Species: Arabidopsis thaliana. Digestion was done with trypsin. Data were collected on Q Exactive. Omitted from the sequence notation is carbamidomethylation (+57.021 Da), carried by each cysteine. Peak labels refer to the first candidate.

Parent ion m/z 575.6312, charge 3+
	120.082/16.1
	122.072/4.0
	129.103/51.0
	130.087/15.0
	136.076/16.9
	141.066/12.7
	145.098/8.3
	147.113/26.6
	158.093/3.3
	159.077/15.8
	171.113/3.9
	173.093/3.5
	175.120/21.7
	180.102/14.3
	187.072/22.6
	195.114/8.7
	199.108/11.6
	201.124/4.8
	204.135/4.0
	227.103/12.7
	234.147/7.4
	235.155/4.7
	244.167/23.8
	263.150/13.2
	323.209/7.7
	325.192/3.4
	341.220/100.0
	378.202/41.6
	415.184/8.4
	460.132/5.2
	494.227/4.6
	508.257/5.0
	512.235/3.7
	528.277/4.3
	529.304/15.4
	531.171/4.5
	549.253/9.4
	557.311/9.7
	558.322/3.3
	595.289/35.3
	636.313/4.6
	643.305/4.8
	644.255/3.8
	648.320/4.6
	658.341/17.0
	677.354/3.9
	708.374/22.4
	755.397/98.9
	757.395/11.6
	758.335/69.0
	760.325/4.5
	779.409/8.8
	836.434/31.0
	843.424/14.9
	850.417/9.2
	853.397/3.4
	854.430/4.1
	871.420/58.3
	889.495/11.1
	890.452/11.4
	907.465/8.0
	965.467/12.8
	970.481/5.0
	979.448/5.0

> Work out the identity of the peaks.
147.113 (y1 +K), 244.167 (y2 +P), 341.220 (y3 +P), 171.113 (y3^2), 529.304 (y5 +ST), 658.341 (y6 +E), 755.397 (y7 +P), 378.202 (y7^2), 528.277 (b5), 643.305 (b6 +D), 758.335 (b7 +D), 871.420 (b8 +I), 970.481 (b9 +V), 129.103 (y1-18), 130.087 (y1-17), 323.209 (y3-18), 853.397 (b8-18), 843.424 (a8), 195.114 (int(PP)), 199.108 (int(TP)), 227.103 (int(PE)), 415.184 (int(PEST)), 460.132 (int(NDDD)), 512.235 (int(PESTP))

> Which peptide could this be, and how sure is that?
KVANDDDIVPESTPPK, very high, 99%

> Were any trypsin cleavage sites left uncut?
The enzyme failed to cut after K1, giving a count of 1.